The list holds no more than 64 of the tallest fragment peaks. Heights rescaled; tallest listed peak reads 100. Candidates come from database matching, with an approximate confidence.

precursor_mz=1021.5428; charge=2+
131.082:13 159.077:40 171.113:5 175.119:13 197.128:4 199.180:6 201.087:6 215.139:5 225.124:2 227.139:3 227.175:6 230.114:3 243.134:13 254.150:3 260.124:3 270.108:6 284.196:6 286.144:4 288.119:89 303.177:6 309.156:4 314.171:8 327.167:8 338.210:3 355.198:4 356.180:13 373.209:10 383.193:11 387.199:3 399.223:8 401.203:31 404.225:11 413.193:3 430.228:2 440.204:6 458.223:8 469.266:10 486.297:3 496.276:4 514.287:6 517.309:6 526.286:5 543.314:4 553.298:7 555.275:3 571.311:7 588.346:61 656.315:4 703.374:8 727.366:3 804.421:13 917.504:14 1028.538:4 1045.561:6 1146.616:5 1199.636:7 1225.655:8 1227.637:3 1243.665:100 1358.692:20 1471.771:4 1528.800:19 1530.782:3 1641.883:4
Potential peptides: {"SAELLGLDPTQLTDALTQR": "very strong, 99%"}
Theoretical neutral mass: 2041.0691 Da | Precursor mass error: +0.9 ppm | Intensity explained: 88% | Backbone bonds with an ion: 17 of 18 | Neutral mass: 2041.071 Da
Labelled peaks:
- 131.082: a2
- 159.077: b2
- 171.113: internal-LG
- 175.119: y1
- 197.128: internal-LT-H2O
- 199.180: internal-LL-CO
- 201.087: internal-AE
- 215.139: internal-LT
- 225.124: internal-EL-H2O
- 227.175: internal-LL
- 230.114: internal-TQ
- 243.134: internal-EL
- 260.124: a3
- 270.108: b3-H2O
- 284.196: internal-LLG
- 288.119: b3
- 303.177: y2
- 309.156: internal-PTQ-H2O
- 314.171: internal-AEL
- 327.167: internal-PTQ
- 373.209: a4
- 383.193: b4-H2O
- 387.199: y3-NH3
- 399.223: internal-LGLD
- 401.203: b4
- 404.225: y3
- 458.223: internal-QLTD
- 496.276: b5-H2O
- 514.287: b5
- 517.309: y4
- 543.314: a6
- 553.298: b6-H2O
- 571.311: b6
- 588.346: y5
- 703.374: y6
- 804.421: y7
- 917.504: y8
- 1028.538: y9-NH3
- 1045.561: y9
- 1146.616: y10
- 1225.655: y11-H2O
- 1243.665: y11
- 1358.692: y12
- 1471.771: y13
- 1528.800: y14
- 1641.883: y15

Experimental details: The sample: run type: standard. Which fragmentation method? HCD. These are synthetic peptides, not a digest.